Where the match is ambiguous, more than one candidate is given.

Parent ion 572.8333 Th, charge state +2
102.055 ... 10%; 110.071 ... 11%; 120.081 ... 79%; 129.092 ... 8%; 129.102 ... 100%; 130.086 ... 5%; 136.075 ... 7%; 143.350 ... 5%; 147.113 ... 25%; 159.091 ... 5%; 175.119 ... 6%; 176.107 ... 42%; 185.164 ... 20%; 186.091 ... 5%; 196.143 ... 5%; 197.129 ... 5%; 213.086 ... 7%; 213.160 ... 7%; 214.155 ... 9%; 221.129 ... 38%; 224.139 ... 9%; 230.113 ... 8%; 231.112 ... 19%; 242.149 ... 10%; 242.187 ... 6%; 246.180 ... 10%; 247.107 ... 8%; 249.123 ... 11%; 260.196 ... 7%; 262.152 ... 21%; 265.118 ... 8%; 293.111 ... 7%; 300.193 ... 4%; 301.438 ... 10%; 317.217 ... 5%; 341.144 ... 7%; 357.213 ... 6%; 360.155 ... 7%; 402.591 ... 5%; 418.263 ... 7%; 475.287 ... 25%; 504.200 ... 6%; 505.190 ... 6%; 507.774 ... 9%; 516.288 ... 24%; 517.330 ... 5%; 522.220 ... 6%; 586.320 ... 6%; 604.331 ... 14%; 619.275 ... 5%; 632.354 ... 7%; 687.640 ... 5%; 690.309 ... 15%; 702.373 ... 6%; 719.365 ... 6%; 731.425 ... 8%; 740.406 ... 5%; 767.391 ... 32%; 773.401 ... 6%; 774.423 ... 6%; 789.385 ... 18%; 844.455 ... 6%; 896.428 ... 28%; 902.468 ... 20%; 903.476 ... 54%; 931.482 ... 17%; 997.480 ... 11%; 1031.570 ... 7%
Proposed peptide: IKGDVDVTGLK
How sure: almost certain, 99%
Alternatives: none close
Modified residues: none | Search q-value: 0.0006 | Observed mass: 1143.652 Da
Fragment matches: 147.113 = y1; 260.196 = y2; 317.217 = y3; 418.263 = y4; 517.330 = y5; 632.354 = y6; 731.425 = y7; 903.476 = y9; 1031.570 = y10; 516.288 = y10(2+); 242.187 = b2; 129.102 = y1-H2O; 130.086 = y1-NH3; 300.193 = y3-NH3; 357.213 = y7-H2O(2+); 507.774 = y10-NH3(2+)

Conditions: Organism(s): Sus scrofa domesticus. The sample was digested using trypsin. The spectra come from Q Exactive HF, and fragmentation was by HCD.